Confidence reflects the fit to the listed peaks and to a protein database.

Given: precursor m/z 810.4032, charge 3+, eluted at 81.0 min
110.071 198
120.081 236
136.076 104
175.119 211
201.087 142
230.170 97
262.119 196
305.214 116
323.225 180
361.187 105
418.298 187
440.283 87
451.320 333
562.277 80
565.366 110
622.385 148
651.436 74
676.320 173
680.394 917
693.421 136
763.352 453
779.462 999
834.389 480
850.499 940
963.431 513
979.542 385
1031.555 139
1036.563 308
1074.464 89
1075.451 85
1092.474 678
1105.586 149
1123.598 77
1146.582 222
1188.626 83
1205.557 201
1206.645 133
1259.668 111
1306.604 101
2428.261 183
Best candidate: [TMTpro]-LFDVAEGSTLEEASNNC[Carbamidomethyl]IR, 0.99
PTMs: a TMTpro tag on the N-terminus and carbamidomethylation on C17 | Chemical formula: C96[13C]7H166N26[15N]2O37S | Matched intensity: 75% | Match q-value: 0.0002 | Measured neutral mass: 2428.188 Da
Peaks accounted for: 779.462 -> b_4, 850.499 -> b_5, 680.394 -> b_3, 1092.474 -> y_9, 963.431 -> y_8, 834.389 -> y_7, 763.352 -> y_6, 979.542 -> b_6, 1036.563 -> b_7, 120.081 -> F immonium, 175.119 -> y_1, 1205.557 -> y_10, 418.298 -> b_1, 676.320 -> y_5, 1105.586 -> b_8-H2O, 201.087 -> internal-AE, 305.214 -> intact tag, 565.366 -> b_2, 1306.604 -> y_11, 1074.464 -> y_9-H2O, 1075.451 -> y_9-NH3, 562.277 -> y_4, 1123.598 -> b_8

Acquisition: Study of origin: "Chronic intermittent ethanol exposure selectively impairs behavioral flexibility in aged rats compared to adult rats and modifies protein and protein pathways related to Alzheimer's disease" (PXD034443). The sample derives from Rattus norvegicus. Sample conditions: material: hippocampus; time: aged (70 weeks old at start); tmt mix: ethanol gavage and water gavage rats; fraction: 20. Proteins were cut into peptides with trypsin. Data were collected on Q Exactive HF.